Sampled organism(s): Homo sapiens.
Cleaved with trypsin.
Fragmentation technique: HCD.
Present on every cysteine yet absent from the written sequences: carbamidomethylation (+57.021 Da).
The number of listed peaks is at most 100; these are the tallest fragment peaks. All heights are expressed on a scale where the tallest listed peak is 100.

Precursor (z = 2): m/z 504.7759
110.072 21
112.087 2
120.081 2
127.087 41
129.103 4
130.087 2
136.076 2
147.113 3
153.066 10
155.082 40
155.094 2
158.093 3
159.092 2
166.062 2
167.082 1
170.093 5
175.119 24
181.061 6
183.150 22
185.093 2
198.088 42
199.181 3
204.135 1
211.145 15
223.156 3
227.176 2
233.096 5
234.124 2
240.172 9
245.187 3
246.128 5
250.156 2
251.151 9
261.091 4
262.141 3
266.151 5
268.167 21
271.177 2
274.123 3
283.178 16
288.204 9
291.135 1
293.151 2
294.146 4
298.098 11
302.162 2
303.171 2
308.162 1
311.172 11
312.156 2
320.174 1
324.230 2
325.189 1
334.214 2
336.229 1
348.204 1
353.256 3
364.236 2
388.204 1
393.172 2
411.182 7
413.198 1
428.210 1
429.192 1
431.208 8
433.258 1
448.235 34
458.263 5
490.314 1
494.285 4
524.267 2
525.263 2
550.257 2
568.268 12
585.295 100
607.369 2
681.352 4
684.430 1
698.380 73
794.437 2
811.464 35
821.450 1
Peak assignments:
- 175.119: y1
- 288.204: y2
- 448.235: y3
- 585.295: y4
- 293.151: y4²⁺
- 698.380: y5
- 811.464: y6
- 198.088: b2
- 311.172: b3
- 158.093: y1-NH3
- 271.177: y2-NH3
- 431.208: y3-NH3
- 568.268: y4-NH3
- 681.352: y5-NH3
- 794.437: y6-NH3
- 170.093: a2
- 283.178: a3
- 183.150: internal-PL-CO
- 199.181: internal-LL-CO
- 211.145: internal-PL
- 223.156: internal-LH-CO
- 227.176: internal-LL
- 246.128: internal-CL-CO
- 251.151: internal-LH
- 274.123: internal-CL
- 298.098: internal-HC
- 324.230: internal-PLL
- 364.236: internal-LLH
- 411.182: internal-LHC
- 524.267: internal-LLHC
- 110.072: H immonium
- 112.087: R-NH3 immonium
Peptide: (+43.01)-GPLLHCLR - firm, 99%
Modifications: carbamylation on the N-terminus
Monoisotopic mass: 1007.5335 Da
Precursor error: +3.7 ppm
Share of listed intensity explained: 69%
Backbone bonds with an ion: 6 of 7
From protein: Long-chain fatty acid transport protein 3 (SLC27A3, Q5K4L6)
Residues: 204-211
Taxon: Homo sapiens
Precursor neutral mass: 1007.537 Da